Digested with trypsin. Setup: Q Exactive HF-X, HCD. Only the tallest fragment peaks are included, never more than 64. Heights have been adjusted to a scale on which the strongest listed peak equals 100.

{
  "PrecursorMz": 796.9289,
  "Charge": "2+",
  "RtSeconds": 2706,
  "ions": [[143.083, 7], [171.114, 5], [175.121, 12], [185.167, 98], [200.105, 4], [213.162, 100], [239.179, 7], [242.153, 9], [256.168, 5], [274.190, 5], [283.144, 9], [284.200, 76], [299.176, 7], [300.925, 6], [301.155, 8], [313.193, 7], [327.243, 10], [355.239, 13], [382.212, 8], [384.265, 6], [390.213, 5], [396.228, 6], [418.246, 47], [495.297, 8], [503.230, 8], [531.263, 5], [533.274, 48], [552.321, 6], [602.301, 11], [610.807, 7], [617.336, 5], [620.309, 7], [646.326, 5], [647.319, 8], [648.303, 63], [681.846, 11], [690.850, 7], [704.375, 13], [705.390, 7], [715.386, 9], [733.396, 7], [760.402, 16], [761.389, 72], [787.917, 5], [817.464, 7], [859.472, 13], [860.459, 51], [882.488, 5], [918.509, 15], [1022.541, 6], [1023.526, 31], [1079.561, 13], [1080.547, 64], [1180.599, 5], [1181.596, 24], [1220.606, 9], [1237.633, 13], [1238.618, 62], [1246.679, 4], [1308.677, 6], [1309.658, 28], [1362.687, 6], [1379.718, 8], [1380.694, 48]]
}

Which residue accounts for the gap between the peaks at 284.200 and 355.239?
The gap comes to 71.039. The residue that fits is alanine (A), residue mass 71.037.

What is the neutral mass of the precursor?
1591.843 Da. Working: subtract the proton mass 1.00728 from the m/z, then multiply by 2.

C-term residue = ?
R = arginine.

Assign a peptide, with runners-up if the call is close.
1. IVAAGTGYVLN(+0.98)DGSVR (secure, 99%)

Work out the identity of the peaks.
175.121 [y1], 274.190 [y2], 418.246 [y4], 533.274 [y5], 648.303 [y6], 761.389 [y7], 860.459 [y8], 1023.526 [y9], 1080.547 [y10], 1181.596 [y11], 1238.618 [y12], 1309.658 [y13], 1380.694 [y14], 690.850 [y14++], 213.162 [b2], 284.200 [b3], 355.239 [b4], 733.396 [b8], 1220.606 [y12-H2O], 610.807 [y12-H2O++], 646.326 [y13-H2O++], 1362.687 [y14-H2O], 681.846 [y14-H2O++], 495.297 [b6-H2O], 552.321 [b7-H2O], 715.386 [b8-H2O], 185.167 [a2], 327.243 [a4], 787.917 [parent-H2O++], 143.083 [internal AA], 171.114 [internal VA], 200.105 [internal AAG], 242.153 [internal VAA], 299.176 [internal VAAG], 301.155 [internal AAGT]

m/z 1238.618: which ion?
Ion: y12. m/z: 1238.618. Corresponds to the last 12 residues (GTGYVLNDGSVR), charge 1+.

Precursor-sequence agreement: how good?
m/z (calc) = 796.9176; error = +14.2 ppm.

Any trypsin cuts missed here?
Zero.

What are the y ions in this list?
y1, y2, y4, y5, y6, y7, y8, y9, y10, y11, y12, y13 and y14.